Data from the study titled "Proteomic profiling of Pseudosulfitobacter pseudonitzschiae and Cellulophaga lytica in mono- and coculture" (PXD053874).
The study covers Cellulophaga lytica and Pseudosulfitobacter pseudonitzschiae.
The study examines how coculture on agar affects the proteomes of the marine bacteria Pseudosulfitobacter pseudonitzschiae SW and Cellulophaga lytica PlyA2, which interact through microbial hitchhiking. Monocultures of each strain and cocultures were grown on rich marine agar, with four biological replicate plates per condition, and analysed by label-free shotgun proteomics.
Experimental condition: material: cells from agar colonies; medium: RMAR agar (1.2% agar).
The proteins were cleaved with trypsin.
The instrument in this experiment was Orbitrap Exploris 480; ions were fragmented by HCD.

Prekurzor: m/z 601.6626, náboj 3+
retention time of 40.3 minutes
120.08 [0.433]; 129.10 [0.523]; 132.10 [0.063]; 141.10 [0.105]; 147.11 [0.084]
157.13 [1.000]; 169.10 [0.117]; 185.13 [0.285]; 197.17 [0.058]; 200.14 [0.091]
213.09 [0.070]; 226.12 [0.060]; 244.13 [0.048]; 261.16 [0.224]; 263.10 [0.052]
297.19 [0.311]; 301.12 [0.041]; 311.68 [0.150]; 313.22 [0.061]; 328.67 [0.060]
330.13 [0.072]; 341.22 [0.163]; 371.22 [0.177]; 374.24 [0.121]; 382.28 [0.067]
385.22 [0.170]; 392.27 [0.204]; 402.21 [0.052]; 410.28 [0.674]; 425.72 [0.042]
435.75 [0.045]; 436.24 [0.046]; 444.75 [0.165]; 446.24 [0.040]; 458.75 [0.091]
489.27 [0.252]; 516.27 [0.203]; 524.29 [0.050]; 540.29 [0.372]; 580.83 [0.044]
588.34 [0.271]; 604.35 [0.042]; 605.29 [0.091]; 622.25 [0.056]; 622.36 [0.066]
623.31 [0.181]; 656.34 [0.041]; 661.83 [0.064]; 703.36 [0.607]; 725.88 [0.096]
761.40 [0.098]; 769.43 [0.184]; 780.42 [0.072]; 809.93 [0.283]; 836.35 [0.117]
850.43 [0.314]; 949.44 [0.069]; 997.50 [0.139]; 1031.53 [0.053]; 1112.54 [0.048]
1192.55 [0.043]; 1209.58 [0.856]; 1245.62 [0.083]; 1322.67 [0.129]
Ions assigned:
- 120.08: imm(F)
- 129.10: y(1)-H2O
- 141.10: internal PA-CO
- 147.11: y(1)
- 157.13: a(2)
- 169.10: internal PA
- 185.13: b(2)
- 200.14: internal AK
- 213.09: internal PD
- 244.13: y(2)-NH3
- 261.16: y(2)
- 263.10: internal DF
- 297.19: internal PAK
- 313.22: internal AKL
- 330.13: internal DVD
- 374.24: y(3)
- 410.28: internal LPAK
- 425.72: y(7)++
- 489.27: y(4)
- 540.29: y(14)+++
- 588.34: y(5)
- 605.29: y(10)++
- 622.25: internal PDFFD
- 622.36: internal PAKLPD
- 661.83: y(11)++
- 703.36: y(6)
- 725.88: y(12)++
- 761.40: y(13)++
- 809.93: y(14)++
- 850.43: y(7)
- 997.50: y(8)
- 1112.54: y(9)
- 1192.55: y(10)-NH3
- 1209.58: y(10)
- 1322.67: y(11)
Top hit: ALPAKLPDFFDVDINK (confident, 99%)
Modified residues: none
Precursor error: +2.5 ppm
Share of listed intensity explained: 74%
Bonds covered: 14 of 15
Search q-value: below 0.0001
Measured neutral mass: 1801.966 Da
Residues whose order the peaks leave open: A1-L2